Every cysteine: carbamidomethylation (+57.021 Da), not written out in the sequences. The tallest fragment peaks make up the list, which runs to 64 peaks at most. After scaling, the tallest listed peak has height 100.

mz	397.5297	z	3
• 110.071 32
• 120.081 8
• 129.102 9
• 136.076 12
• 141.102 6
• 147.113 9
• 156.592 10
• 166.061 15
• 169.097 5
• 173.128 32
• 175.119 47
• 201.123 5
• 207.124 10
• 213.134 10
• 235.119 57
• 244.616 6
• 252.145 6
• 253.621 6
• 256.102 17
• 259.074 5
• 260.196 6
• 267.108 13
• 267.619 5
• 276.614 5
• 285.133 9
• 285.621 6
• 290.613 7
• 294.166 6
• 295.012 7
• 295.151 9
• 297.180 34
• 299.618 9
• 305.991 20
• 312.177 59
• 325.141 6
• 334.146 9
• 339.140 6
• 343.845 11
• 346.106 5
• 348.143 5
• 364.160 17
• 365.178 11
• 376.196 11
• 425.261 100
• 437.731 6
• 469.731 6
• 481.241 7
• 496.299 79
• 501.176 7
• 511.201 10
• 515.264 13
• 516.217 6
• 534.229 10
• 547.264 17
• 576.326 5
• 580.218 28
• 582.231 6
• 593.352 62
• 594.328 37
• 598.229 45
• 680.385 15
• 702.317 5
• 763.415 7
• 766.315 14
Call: PHEM[Oxidation]SPALHR (99%)
Modifications: oxidation on M4; Elemental formula: C50H79N17O15S; Monoisotopic mass: 1189.5662 Da; Mass error: +0.9 ppm; Matched intensity: 75%; Cleavages seen: 9 of 9; Protein: GTP-binding protein Rhes (RASD2, Q96D21); Protein positions: 193-202; Protein's organism: Homo sapiens
Peak assignments: 175.119 (y1), 312.177 (y2), 156.592 (y2++), 425.261 (y3), 213.134 (y3++), 496.299 (y4), 593.352 (y5), 297.180 (y5++), 680.385 (y6), 547.264 (y9++), 365.178 (y9+++), 235.119 (b2), 364.160 (b3), 511.201 (b4), 256.102 (b4++), 598.229 (b5), 299.618 (b5++), 348.143 (b6++), 766.315 (b7), 294.166 (y2-H2O), 295.151 (y2-NH3), 576.326 (y5-NH3), 763.415 (y7-CH4SO), 469.731 (y8-H2O++), 515.264 (y9-CH4SO++), 534.229 (b5-CH4SO), 580.218 (b5-H2O), 290.613 (b5-H2O++), 339.140 (b6-H2O++), 702.317 (b7-CH4SO), 207.124 (a2), 376.196 (precursor-CH4SO+++), 141.102 (internal PA-CO), 169.097 (internal PA), 267.108 (internal HE), 501.176 (internal HEM[Oxidation]S), 110.071 (imm. H)

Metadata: Source organism: Homo sapiens. How were the ions fragmented? By HCD.